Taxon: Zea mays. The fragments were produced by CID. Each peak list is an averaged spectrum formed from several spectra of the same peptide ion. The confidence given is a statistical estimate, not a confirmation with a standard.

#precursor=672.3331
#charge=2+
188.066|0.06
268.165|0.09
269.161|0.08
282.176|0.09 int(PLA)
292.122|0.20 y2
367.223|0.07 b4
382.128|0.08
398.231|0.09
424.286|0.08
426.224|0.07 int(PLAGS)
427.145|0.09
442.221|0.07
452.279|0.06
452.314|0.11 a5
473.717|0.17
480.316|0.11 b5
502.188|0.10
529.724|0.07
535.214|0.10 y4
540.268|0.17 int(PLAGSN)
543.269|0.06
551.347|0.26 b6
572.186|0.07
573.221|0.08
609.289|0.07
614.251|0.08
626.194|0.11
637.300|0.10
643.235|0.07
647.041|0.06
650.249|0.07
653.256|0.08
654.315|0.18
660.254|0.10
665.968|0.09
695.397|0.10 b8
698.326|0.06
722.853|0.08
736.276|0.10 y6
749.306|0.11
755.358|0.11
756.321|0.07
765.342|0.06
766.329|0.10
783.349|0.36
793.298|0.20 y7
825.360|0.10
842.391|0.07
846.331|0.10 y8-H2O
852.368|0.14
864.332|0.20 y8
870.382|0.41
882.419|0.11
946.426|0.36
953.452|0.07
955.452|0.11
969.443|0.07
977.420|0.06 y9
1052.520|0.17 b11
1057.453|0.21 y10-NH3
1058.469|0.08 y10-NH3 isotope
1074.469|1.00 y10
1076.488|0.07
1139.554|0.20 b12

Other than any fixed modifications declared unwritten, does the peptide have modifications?
No reportable modification.

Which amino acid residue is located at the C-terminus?
W = tryptophan.

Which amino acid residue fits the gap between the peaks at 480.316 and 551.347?
They sit 71.031 apart, and that matches alanine (A) (residue mass 71.037).

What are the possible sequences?
GLVPLAGSNNESW
Confidence: 0.99

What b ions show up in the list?
b4, b5, b6, b8, b11 and b12.

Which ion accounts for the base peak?
m/z: 1074.469 | Ion: y10 | Description: the last 10 residues (PLAGSNNESW), charge 1+